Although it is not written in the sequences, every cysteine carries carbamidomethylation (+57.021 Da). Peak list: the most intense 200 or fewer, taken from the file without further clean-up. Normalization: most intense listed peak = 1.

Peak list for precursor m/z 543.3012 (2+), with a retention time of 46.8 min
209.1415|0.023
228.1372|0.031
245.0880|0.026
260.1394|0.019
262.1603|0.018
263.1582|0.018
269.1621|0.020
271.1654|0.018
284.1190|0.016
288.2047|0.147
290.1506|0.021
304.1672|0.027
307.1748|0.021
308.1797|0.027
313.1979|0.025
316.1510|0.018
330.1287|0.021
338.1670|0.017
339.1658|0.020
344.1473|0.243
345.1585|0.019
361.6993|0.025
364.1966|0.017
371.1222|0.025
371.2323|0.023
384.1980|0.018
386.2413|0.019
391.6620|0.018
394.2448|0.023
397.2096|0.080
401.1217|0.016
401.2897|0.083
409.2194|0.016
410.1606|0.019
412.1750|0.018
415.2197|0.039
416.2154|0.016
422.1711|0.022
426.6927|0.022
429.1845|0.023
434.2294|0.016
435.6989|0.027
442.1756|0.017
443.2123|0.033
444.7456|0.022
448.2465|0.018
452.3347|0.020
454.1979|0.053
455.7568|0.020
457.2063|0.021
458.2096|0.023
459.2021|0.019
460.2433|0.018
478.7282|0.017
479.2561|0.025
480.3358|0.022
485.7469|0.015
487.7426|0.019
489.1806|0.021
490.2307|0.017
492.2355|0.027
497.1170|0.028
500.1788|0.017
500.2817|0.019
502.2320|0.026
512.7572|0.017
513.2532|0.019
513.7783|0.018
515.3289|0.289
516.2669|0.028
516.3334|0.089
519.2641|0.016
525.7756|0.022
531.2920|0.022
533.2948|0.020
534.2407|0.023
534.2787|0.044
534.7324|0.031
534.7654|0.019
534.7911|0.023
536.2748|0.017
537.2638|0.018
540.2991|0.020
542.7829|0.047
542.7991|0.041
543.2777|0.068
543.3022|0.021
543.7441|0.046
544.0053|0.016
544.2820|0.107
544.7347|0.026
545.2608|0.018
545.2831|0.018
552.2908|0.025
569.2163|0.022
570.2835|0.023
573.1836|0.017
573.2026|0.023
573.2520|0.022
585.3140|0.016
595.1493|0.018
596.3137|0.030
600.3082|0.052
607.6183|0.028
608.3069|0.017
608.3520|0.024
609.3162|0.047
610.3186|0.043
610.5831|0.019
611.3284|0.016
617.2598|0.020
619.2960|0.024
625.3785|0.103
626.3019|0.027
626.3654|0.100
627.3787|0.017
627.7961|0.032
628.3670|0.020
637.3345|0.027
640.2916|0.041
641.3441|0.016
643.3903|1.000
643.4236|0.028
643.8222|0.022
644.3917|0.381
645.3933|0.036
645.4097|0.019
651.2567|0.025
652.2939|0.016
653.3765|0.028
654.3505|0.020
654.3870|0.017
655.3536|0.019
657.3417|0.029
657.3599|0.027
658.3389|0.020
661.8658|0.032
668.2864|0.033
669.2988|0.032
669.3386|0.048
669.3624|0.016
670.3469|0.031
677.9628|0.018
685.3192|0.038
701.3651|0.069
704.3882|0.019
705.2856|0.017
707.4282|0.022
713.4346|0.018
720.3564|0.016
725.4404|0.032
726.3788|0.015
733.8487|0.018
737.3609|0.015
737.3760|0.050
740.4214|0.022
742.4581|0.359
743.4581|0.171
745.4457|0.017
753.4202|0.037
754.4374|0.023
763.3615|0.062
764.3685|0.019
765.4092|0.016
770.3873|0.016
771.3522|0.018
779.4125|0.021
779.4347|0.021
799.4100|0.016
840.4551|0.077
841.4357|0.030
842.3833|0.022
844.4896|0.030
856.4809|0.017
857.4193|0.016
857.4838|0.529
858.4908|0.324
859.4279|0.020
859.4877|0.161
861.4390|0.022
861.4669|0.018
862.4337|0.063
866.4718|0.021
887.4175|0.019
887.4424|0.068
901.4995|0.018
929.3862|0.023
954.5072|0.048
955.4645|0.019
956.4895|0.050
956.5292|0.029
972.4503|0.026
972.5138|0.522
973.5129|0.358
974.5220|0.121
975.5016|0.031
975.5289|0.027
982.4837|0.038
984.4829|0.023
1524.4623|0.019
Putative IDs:
* LDDVQNLIR	99%
Modifications: none; Formula: C46H80N14O16; Theoretical neutral mass: 1084.5877 Da; Mass error: +0.2 ppm; Residues the ladder does not order: I8-R9
Peak annotations: 228.14 -> internal VQ, 288.20 -> y(2)+, 316.15 -> a(3)+, 330.13 -> internal DDV, 344.15 -> b(3)+, 401.29 -> y(3)+, 415.22 -> a(4)+, 443.21 -> b(4)+, 457.21 -> internal DVQN, 515.33 -> y(4)+, 516.33 -> y(4)+ 13C, 534.79 -> prec-NH3++, 543.30 -> prec++, 626.37 -> y(5)-NH3+, 643.39 -> y(5)+, 644.39 -> y(5)+ 13C, 645.39 -> y(5)+ 13C2, 668.29 -> b(6)-NH3+, 685.32 -> b(6)+, 725.44 -> y(6)-NH3+, 742.46 -> y(6)+, 743.46 -> y(6)+ 13C, 840.46 -> y(7)-NH3+, 857.48 -> y(7)+, 858.49 -> y(7)+ 13C, 859.49 -> y(7)+ 13C2, 954.51 -> y(8)-H2O+, 972.51 -> y(8)+, 973.51 -> y(8)+ 13C, 974.52 -> y(8)+ 13C2, 975.53 -> y(8)+ 13C3

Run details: The sample under study is from Adineta vaga. Sample conditions: material: whole animal soluble protein extract. Protease for the digest: trypsin. The instrument used was timsTOF Pro.